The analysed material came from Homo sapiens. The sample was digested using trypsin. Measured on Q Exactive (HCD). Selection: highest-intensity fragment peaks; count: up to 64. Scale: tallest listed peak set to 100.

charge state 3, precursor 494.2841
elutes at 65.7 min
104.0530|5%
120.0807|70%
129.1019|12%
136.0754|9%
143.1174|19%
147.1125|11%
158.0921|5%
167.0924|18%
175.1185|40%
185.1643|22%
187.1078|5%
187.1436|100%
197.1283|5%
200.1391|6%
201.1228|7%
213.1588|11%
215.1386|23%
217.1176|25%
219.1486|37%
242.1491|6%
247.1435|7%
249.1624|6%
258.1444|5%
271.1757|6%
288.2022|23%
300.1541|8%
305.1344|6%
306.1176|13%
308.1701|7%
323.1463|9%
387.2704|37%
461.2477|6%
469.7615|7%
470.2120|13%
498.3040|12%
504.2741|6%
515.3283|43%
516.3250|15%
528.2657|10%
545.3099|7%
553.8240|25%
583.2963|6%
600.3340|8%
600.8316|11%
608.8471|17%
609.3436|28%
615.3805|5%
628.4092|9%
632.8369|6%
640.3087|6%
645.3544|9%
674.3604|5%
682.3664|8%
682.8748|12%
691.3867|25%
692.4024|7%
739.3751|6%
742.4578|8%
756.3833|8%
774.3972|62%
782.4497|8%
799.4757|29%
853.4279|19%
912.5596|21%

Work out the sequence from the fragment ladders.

The precursor, m/z 494.2841 with charge state 3+, has neutral mass 1479.830 Da.

y series | from C-terminus | start H2O + H+ (19.018):
y1 175.1185: +156.1007 = R
y2 288.2022: +113.0837 = L/I
y3 387.2704: +99.0682 = V
y4 515.3283: +128.0579 = Q
y5 628.4092: +113.0809 = L/I
y6 742.4578: +114.0486 = N
y7 799.4757: +57.0179 = G
y8 912.5596: +113.0839 = L/I
Gap between the last y ion and the whole peptide (MH+): 568.28 = residues left unassigned

Here is the b series, read from the N-terminus and starting from a proton (1.007):
b2 247.1435: +246.1362 = possibly F + V (order not shown)
b ion 682.3664: +435.2229 = residues left unassigned
b ion 853.4279: +171.0615 = possibly G + N (order not shown)

b 247.1435 plus y 912.5596 differs from the neutral mass plus two protons by 322.14 = residues left unassigned

Combined: [246.1362][322.14]LGNLQVLR. These steps give only the mass of each gap. L stands for leucine or isoleucine, which have the same mass.

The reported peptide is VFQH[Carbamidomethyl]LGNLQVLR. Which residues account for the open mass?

VF accounts for the 246.1362 gap (calc. 246.137).
QH[Carbamidomethyl] accounts for the 322.14 gap (calc. 322.139).
Its calculated mass is 1479.831 Da, and the precursor gives 1479.830.

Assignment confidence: 90%
Peak labels:
immonium F 120.0807
y1-NH3 158.0921
y1 175.1185
internal VL-CO 185.1643
internal VL 213.1588
a2 219.1486
internal LQ 242.1491
b2 247.1435
y2-NH3 271.1757
y2 288.2022
internal H[Carbamidomethyl]L 308.1701
internal QH[Carbamidomethyl] 323.1463
y3 387.2704
internal FQH[Carbamidomethyl] 470.2120
y4-NH3 498.3040
y4 515.3283
y9-NH3^2+ 545.3099
y9^2+ 553.8240
internal FQH[Carbamidomethyl]L 583.2963
y10-NH3^2+ 609.3436
y5 628.4092
b11-NH3^2+ 645.3544
b5 682.3664
y11-NH3^2+ 682.8748
y11^2+ 691.3867
y6 742.4578
y7-NH3 782.4497
y7 799.4757
b7 853.4279
y8 912.5596